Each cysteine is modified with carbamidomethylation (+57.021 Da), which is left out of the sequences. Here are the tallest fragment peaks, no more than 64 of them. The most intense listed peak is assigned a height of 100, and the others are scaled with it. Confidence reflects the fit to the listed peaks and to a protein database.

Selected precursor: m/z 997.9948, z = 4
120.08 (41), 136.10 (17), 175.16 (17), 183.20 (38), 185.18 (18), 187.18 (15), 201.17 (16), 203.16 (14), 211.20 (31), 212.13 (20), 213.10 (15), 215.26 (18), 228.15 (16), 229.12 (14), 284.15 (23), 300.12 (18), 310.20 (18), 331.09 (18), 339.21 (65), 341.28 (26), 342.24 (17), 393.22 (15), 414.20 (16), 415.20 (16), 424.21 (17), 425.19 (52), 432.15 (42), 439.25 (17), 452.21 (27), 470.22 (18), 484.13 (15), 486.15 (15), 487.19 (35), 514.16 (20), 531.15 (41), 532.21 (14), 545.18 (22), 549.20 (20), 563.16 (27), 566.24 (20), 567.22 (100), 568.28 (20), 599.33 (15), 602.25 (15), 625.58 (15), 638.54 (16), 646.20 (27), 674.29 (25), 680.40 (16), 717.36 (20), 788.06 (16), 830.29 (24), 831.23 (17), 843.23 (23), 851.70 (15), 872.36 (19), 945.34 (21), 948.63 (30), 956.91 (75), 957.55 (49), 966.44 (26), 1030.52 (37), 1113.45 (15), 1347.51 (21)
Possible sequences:
#1 TTNDMPIVDPNGFDALDLFPLQINPHFTNALPEGHK | 90%
Theoretical neutral mass: 3987.9465 Da
Precursor mass error: +0.9 ppm
Cleavages seen: 14 of 35
Precursor neutral mass: 3987.950 Da
Labelled peaks: 120.08 (immonium F) | 175.16 (a2) | 203.16 (b2) | 284.15 (y2) | 300.12 (b3-NH3) | 341.28 (y3) | 414.20 (b4-H2O) | 415.20 (b4-NH3) | 432.15 (b4) | 452.21 (y4-H2O) | 470.22 (y4) | 545.18 (b5-H2O) | 549.20 (y5-H2O) | 563.16 (b5) | 567.22 (y5) | 568.28 (y5 M+1) | 674.29 (y12++) | 680.40 (y6) | 788.06 (y14++) | 872.36 (b8) | 956.91 (y17++ or b18-H2O++) | 966.44 (y9) | 1030.52 (y18++) | 1113.45 (y10) | 1347.51 (y12)

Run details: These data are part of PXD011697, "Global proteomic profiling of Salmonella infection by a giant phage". Sampled organism(s): Salmonella phage SPN3US. Sample details: material: cells; medium: M9CA medium with glucose. The protease here was trypsin. For these measurements the instrument was Orbitrap Fusion Lumos. Fragment masses are of low resolution, good to about 0.5 m/z.